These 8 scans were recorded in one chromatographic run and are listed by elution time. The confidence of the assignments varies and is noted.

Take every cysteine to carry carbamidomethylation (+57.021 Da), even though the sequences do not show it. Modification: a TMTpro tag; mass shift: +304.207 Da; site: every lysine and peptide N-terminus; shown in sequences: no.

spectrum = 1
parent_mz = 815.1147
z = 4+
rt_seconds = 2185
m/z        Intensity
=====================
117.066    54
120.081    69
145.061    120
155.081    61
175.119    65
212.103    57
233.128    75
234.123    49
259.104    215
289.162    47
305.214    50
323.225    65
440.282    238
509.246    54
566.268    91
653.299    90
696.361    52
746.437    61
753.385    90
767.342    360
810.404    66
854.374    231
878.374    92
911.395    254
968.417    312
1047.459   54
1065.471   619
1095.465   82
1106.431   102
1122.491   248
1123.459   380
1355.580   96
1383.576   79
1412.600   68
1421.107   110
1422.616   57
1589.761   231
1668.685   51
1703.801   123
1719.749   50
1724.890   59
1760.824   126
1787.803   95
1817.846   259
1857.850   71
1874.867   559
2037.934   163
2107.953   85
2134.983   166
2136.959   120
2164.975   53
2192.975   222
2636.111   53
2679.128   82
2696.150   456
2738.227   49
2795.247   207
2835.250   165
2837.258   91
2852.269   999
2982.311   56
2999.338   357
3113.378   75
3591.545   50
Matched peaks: y1 = 175.119 | y3 = 289.162 | y5 = 509.246 | y6 = 566.268 | y7 = 653.299 | y9 = 767.342 | y10 = 854.374 | y11 = 911.395 | y12 = 968.417 | y13 = 1065.471 | y14 = 1122.491 | b17 = 1857.850 | b20 = 2192.975 | y13-H2O = 1047.459 | a20 = 2164.975 | internal-GGP = 212.103 | internal-GGSG = 259.104 | imm(F) = 120.081 | tag ion = 305.214
Putative peptide: SGNFGGSRNMGGPYGGGN[+0.9840]YGPGGSGGSGGYGGR [0.30]; alternatively SGNFGGSRN[+0.9840]MGGPYGGGNYGPGGSGGSGGYGGR [0.30]; alternatively SGN[+0.9840]FGGSRNMGGPYGGGNYGPGGSGGSGGYGGR [0.30]

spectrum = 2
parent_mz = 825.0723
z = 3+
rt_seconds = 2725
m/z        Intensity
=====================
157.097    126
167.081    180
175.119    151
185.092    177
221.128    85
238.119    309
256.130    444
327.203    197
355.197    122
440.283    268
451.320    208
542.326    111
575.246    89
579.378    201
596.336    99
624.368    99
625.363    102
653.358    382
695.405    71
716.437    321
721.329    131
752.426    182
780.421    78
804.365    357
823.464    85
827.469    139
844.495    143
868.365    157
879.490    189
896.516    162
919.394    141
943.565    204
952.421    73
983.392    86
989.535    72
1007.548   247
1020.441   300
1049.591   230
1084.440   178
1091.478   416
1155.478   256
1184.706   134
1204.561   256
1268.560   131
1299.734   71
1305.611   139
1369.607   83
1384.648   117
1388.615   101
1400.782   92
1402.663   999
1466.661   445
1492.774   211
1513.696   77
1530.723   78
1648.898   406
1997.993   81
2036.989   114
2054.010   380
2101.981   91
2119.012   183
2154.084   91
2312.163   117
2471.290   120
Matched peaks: y1 = 175.119 | y6 = 721.329 | y7 = 868.365 | y8 = 983.392 | y9 = 1084.440 | y10 = 1155.478 | y11 = 1268.560 | y12 = 1369.607 | y13 = 1466.661 | b6 = 879.490 | b7 = 1007.548 | y7-CH4SO = 804.365 | y8-CH4SO = 919.394 | y9-CH4SO = 1020.441 | y10-CH4SO = 1091.478 | y11-CH4SO = 1204.561 | y12-CH4SO = 1305.611 | y13-CH4SO = 1402.663 | y14-CH4SO = 1530.723 | b3-H2O = 542.326 | b7-H2O = 989.535
Putative peptide: PSAVGYQPTLATDM[+15.9949]GTMQER [0.95]

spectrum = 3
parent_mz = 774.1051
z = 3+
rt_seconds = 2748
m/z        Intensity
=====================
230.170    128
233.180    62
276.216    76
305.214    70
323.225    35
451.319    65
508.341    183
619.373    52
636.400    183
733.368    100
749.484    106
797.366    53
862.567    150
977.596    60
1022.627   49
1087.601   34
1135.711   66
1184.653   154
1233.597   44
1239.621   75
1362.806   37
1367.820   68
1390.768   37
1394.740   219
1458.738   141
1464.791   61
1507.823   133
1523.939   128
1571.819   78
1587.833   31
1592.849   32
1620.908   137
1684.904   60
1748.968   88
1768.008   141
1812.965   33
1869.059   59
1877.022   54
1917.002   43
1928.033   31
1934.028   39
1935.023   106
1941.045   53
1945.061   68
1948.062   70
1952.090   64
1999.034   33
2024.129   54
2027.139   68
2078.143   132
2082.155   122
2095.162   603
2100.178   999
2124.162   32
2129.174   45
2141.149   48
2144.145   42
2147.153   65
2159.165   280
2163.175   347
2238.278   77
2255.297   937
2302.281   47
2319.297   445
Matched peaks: y1 = 451.319 | y2 = 508.341 | y3 = 636.400 | y4 = 749.484 | y5 = 862.567 | y6 = 977.596 | y8 = 1523.939 | y10 = 1768.008 | y11 = 1869.059 | b4 = 797.366 | b7 = 1458.738 | b8 = 1571.819 | b9 = 1684.904 | b10 = 1812.965 | y3-NH3 = 619.373 | b4-CH4SO = 733.368 | b7-CH4SO = 1394.740 | b8-CH4SO = 1507.823 | b9-CH4SO = 1620.908 | b10-CH4SO = 1748.968 | tag ion = 305.214
Putative peptide: M[+15.9949]TEDNKDLIQGK [0.99]

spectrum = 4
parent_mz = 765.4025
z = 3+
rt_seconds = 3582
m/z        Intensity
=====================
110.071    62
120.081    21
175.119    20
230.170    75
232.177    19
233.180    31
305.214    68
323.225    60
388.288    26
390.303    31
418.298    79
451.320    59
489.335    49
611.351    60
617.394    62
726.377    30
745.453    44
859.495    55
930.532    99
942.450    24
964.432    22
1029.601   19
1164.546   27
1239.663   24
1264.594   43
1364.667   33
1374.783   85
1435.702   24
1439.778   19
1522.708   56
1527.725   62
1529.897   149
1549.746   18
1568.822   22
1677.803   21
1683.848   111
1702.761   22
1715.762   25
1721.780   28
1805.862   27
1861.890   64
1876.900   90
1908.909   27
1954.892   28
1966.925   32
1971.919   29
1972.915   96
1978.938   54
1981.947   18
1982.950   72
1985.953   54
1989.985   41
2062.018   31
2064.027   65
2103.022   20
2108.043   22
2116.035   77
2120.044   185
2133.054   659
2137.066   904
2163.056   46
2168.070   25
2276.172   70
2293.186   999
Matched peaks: no ion series assigned
Putative peptide: unidentified

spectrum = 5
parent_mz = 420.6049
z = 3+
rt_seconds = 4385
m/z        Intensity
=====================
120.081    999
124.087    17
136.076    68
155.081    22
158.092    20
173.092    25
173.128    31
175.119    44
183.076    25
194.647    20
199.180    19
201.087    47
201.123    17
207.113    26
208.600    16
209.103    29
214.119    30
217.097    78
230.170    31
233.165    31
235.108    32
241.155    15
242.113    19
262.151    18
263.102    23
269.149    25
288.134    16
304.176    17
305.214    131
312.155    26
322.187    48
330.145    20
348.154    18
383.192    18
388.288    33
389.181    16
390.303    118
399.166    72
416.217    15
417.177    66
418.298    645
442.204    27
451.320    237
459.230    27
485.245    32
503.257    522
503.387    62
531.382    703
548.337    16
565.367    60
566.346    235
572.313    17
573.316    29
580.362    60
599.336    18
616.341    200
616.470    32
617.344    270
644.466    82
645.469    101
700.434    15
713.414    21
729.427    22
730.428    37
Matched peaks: y1 = 175.119 | y2 = 262.151 | y5 = 503.257 | y6 = 616.341 | y7 = 729.427 | b1 = 418.298 | b2 = 531.382 | b3 = 644.466 | y1-NH3 = 158.092 | y5-H2O = 485.245 | a1 = 390.303 | a2 = 503.387 | a3 = 616.470 | internal-GTT[-18.0106] = 242.113 | tag ion = 305.214
Putative peptide: LLIIGTT[-18.0106]SR [0.45]; alternatively LLIIGT[-18.0106]TSR [0.40]

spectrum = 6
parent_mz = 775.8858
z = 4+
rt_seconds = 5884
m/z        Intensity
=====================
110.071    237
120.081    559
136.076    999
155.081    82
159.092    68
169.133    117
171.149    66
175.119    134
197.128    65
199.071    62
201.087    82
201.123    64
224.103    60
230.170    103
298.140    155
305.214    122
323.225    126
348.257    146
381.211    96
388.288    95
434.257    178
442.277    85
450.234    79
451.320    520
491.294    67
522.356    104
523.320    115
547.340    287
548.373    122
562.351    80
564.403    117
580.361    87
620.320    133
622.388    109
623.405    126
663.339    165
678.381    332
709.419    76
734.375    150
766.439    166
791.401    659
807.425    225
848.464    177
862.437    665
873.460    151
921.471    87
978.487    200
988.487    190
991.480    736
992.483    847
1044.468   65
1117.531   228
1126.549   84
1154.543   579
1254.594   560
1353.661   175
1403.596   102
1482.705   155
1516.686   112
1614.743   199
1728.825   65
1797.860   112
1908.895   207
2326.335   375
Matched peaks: y1 = 175.119 | y6 = 873.460 | y7 = 988.487 | y8 = 1117.531 | y9 = 1254.594 | y10 = 1353.661 | y11 = 1482.705 | y14 = 1797.860 | b1 = 434.257 | b2 = 547.340 | b3 = 678.381 | b4 = 807.425 | b5 = 921.471 | b6 = 978.487 | y15-NH3 = 1908.895 | imm(H) = 110.071 | imm(F) = 120.081 | imm(Y) = 136.076 | tag ion = 305.214
Putative peptide: ELMENGPVQALMEVHEDFFLYQR isolated at M+1 [0.98]

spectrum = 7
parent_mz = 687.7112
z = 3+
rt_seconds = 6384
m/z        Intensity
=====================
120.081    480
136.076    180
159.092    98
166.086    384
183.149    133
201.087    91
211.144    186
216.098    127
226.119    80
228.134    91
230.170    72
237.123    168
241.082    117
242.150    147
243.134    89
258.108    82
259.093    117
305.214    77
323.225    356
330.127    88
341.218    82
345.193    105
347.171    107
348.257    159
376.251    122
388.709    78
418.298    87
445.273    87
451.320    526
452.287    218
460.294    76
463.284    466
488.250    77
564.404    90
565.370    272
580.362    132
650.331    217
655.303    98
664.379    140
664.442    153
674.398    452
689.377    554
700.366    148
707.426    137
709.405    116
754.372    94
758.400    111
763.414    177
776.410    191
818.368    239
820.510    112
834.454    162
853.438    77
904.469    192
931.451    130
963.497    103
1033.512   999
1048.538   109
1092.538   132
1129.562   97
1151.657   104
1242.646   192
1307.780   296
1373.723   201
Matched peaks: y1 = 166.086 | y2 = 237.123 | b1 = 376.251 | b2 = 463.284 | b4 = 689.377 | b5 = 776.410 | b6 = 904.469 | b7 = 1033.512 | y3-H2O = 347.171 | b2-H2O = 445.273 | b5-H2O = 758.400 | a1 = 348.257 | internal-QLV = 341.218 | internal-PLIQ = 452.287 | internal-PLIQL = 565.370 | internal-PLIQLV = 664.442 | imm(F) = 120.081 | tag ion = 305.214
Putative peptide: ASPESQEPLIQLVQAF [0.99]

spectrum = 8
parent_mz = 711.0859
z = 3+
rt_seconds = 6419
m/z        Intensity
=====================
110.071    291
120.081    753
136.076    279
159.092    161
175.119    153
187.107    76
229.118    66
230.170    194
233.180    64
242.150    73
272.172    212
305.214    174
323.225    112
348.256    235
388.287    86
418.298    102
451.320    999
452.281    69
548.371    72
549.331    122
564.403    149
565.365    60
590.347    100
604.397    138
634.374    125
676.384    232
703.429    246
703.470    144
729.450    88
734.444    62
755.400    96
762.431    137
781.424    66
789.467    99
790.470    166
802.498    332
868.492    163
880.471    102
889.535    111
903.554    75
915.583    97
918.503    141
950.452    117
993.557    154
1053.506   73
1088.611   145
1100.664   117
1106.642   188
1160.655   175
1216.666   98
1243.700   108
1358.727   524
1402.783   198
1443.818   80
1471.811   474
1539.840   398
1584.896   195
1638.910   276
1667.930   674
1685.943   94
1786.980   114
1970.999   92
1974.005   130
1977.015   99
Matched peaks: y1 = 175.119 | y2 = 272.172 | y7 = 918.503 | y9 = 1088.611 | y10 = 1216.666 | b1 = 418.298 | b3 = 590.347 | b4 = 703.429 | b5 = 802.498 | b6 = 915.583 | b8 = 1100.664 | imm(Y) = 136.076 | tag ion = 305.214
Putative peptide: LDGLVLQGLYQLLEPR [0.99]

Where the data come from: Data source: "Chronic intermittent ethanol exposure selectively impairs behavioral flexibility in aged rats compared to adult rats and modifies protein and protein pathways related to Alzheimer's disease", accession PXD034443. The sample was sourced from Rattus norvegicus. Sample details: material: hippocampus; time: young adult (8 weeks old at start); tmt mix: ethanol gavage and water gavage rats; fraction: 24. Proteolysis was carried out with trypsin. Measurements were performed with Q Exactive HF as the instrument.